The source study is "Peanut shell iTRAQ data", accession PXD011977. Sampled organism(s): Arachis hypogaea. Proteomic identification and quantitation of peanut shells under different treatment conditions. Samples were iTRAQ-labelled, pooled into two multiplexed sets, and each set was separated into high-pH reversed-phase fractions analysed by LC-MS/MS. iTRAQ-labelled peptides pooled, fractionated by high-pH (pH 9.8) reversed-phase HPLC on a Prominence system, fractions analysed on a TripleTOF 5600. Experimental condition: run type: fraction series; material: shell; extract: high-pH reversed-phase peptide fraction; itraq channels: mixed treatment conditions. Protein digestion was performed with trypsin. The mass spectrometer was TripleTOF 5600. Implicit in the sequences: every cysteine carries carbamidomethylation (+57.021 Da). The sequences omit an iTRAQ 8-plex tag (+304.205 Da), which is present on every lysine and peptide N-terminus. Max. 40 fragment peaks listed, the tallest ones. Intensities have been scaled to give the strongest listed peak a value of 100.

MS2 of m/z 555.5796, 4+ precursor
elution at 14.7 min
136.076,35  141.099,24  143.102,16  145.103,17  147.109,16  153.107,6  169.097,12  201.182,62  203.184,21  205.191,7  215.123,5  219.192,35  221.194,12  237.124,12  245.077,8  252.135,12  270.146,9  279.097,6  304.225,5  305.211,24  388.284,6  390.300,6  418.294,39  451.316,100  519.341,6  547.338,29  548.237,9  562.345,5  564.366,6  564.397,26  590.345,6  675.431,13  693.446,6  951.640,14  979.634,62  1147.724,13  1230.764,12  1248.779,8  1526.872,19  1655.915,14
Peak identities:
451.316 → y1
564.397 → y2
693.446 → y3
418.294 → b1
547.338 → b2
979.634 → b3
1147.724 → b5
1248.779 → b6
1526.872 → b8
1655.915 → b9
675.431 → y3-H2O
1230.764 → b6-H2O
390.300 → a1
519.341 → a2
951.640 → a3
169.097 → int PA
245.077 → int DE
252.135 → int PAT-H2O
270.146 → int PAT
279.097 → int YD
548.237 → int PATYD
562.345 → int EK
136.076 → Y immonium
305.211 → whole tag
Matches:
1) LEKPATYDEIK (99%)
Mass error: -3.8 ppm; Precursor neutral mass: 2218.289 Da; Residues the ladder does not order: P4-A5, Y7-D8